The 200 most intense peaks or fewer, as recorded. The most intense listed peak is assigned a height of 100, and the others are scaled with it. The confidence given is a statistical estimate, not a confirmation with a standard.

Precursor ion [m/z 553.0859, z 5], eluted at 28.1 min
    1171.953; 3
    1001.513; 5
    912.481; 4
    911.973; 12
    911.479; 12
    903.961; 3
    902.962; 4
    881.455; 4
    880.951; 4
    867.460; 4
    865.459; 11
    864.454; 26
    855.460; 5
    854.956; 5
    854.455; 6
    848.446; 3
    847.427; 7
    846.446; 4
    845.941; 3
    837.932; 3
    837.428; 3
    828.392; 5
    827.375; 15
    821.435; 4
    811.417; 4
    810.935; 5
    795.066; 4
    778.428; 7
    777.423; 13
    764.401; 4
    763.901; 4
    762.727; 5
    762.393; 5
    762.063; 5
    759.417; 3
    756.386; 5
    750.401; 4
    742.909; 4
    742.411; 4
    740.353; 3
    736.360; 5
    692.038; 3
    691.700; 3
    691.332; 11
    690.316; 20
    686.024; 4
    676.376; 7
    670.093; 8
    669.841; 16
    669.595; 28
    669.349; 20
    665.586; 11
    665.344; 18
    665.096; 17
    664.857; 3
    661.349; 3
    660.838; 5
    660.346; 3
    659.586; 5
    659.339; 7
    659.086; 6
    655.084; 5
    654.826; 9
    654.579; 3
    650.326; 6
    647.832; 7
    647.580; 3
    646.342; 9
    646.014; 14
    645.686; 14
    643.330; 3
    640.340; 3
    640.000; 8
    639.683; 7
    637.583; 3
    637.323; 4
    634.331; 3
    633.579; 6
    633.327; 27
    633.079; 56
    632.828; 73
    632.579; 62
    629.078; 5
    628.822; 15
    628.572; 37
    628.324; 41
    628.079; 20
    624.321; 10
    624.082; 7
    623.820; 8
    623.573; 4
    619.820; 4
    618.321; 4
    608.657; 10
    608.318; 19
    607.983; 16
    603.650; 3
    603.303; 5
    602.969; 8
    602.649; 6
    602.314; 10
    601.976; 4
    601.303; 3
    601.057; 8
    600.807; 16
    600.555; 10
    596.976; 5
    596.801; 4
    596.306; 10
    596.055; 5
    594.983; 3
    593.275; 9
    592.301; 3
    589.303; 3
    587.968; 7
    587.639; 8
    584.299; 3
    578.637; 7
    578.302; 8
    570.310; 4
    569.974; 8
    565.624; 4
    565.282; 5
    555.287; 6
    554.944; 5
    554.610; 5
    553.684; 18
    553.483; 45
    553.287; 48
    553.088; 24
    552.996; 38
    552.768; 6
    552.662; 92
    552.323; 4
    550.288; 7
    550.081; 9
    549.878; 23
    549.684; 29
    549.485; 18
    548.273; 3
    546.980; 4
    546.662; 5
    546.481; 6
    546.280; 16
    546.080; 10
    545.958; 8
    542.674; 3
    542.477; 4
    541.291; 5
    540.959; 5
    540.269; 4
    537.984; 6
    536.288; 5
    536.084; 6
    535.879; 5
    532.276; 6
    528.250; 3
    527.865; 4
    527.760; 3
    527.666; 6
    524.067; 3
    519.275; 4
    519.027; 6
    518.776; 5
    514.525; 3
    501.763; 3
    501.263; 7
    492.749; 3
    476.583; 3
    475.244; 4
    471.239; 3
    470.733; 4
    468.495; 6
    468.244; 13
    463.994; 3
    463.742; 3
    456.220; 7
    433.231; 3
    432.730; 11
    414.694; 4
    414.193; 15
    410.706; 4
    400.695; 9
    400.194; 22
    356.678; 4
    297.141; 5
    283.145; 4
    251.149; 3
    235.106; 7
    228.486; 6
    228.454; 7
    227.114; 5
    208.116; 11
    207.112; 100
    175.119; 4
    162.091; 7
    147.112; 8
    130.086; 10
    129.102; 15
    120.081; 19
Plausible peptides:
* SFSRPDHLNSHVRQVHSTERPFK (almost certain)
Modifications: none | Elemental formula: C120H185N41O35 | Precursor mass error: -0.9 ppm | Protein: Myc-associated zinc finger protein (MAZ, P56270) | Species: Homo sapiens | Measured neutral mass: 2760.393 Da
Interpreted peaks: 207.112 [a2], 553.287 [precursor^5+ 13C], 553.483 [precursor^5+ 13C2], 549.684 [precursor-NH3^5+], 864.454 [y7], 553.088 [precursor^5+], 690.316 [b6], 120.081 [immonium F], 608.318 [y15^3+ 13C], 553.684 [precursor^5+ 13C3], 549.485 [precursor-H2O^5+], 607.983 [y15^3+], 414.193 [b7^2+], 129.102 [y1-H2O], 827.375 [b7], 645.686 [y16^3+], 777.423 [y6], 911.479 [y15^2+], 911.973 [y15^2+ 13C], 432.730 [y7^2+], 865.459 [y7 13C], 208.116 [a2 13C], 130.086 [y1-NH3], 608.657 [y15^3+ 13C2], 147.112 [y1], 569.974 [y14^3+], 587.639 [b15^3+], 456.220 [int. SRPD], 235.106 [b2], 587.968 [b15^3+ 13C], 676.376 [y5], 847.427 [y7-NH3], 659.339 [y5-NH3], 501.263 [y8^2+], 778.428 [y6 13C], 854.455 [y14^2+], 762.393 [y19^3+ 13C], 762.727 [y19^3+ 13C2], 854.956 [y14^2+ 13C], 810.935 [y13^2+], 541.291 [y13^3+ 13C], 855.460 [y14^2+ 13C2], 762.063 [y19^3+], 1001.513 [y8], 540.959 [y13^3+], 912.481 [y15^2+ 13C2], 880.951 [b15^2+], 414.694 [b7^2+ 13C], 742.411 [y12^2+], 470.733 [b8^2+], 570.310 [y14^3+ 13C], 902.962 [y15-NH3^2+], 742.909 [y12^2+ 13C], 846.446 [y7-H2O], 881.455 [b15^2+ 13C], 433.231 [y7^2+ 13C], 492.749 [y8-NH3^2+], 759.417 [y6-H2O], 501.763 [y8^2+ 13C], 527.760 [b9^2+], 660.346 [y5-NH3 13C], 845.941 [y14-NH3^2+], 471.239 [b8^2+ 13C]

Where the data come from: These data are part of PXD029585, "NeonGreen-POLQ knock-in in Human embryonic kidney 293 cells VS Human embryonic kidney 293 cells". The sample material stems from Homo sapiens. Pull-down of endogenously NeonGreen-tagged DNA polymerase theta (Polθ) from nuclear extracts of HEK-293T knock-in cells to identify its binding partners, compared with the same beads incubated in extracts of untagged parental HEK cells. The study addresses how Polθ repairs DNA double-strand breaks in mitosis and interacts with homologous recombination proteins; three independent experiments were analysed. The sample: strain: HEK-293T; material: nuclear extract; extract: mNeonGreen-Trap immunoprecipitation. The digesting enzyme was trypsin. Note that the data were acquired on Orbitrap Exploris 480 with HCD fragmentation.